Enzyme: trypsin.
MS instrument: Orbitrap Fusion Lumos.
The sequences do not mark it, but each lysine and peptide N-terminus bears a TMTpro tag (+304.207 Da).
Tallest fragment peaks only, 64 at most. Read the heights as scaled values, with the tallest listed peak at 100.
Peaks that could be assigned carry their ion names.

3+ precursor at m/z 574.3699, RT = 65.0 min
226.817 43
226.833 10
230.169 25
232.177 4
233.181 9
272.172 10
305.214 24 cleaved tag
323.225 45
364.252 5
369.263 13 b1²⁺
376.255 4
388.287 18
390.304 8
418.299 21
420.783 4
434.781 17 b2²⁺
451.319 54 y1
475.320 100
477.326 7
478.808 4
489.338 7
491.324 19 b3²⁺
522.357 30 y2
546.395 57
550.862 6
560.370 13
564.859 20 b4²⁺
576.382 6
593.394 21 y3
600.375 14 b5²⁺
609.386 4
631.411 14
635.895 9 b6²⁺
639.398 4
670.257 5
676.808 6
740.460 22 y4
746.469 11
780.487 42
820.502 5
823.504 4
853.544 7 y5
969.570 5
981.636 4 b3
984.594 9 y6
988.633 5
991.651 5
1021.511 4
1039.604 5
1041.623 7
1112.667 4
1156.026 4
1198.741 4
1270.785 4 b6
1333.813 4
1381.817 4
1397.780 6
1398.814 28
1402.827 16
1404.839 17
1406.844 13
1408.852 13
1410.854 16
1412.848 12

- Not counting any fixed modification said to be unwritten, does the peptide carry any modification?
  No.

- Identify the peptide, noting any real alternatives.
  KMIFAAK
Confidence in the match: 0.99

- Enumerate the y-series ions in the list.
  y1, y2, y3, y4, y5 and y6.

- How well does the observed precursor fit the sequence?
  A theoretical m/z of 574.3703 puts the error at -0.7 ppm.